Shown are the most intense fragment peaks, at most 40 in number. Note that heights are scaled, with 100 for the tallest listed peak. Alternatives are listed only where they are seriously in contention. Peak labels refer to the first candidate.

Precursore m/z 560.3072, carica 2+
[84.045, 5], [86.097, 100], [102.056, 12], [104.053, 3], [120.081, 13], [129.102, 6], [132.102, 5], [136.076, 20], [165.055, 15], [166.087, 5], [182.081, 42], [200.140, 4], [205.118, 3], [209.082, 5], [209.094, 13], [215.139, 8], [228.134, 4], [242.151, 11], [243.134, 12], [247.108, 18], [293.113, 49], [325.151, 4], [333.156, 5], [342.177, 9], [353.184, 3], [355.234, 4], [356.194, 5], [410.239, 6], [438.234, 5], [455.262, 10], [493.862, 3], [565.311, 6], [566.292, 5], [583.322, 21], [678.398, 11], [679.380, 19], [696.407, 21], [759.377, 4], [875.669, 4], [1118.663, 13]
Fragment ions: {"182.081": "y(1)", "228.134": "b(2)", "342.177": "b(3)", "455.262": "b(4)", "583.322": "b(5)", "696.407": "b(6)", "293.113": "y(2)-H2O", "325.151": "b(3)-NH3", "438.234": "b(4)-NH3", "565.311": "b(5)-H2O", "566.292": "b(5)-NH3", "678.398": "b(6)-H2O", "679.380": "b(6)-NH3", "200.140": "a(2)", "215.139": "internal-IE-CO", "242.151": "internal-IQ", "243.134": "internal-IE", "355.234": "internal-IQI", "356.194": "internal-NIQ", "84.045": "imm E-H2O", "86.097": "imm L/I", "102.056": "imm E", "136.076": "imm Y"}
Best hit: QVNIQIIEY
Probability correct: 99%
Elemental formula: C51H82N12O16; Calculated mass: 1118.5972 Da; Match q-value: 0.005; Protein match: BTB/POZ domain-containing protein 1 (BTBD1, Q9H0C5); Position in protein: 377-385; Protein's organism: Homo sapiens; Observed mass: 1118.600 Da

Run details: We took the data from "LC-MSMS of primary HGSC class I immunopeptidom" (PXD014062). The sample under study is from Homo sapiens. Conditions of this sample: material: ovarian tumor tissue; clinical group: high-grade serous ovarian carcinoma; extract: MHC class I immunoprecipitated peptides (W6/32). These peptides were analyzed without prior protease digestion. Source instrument: Q Exactive HF.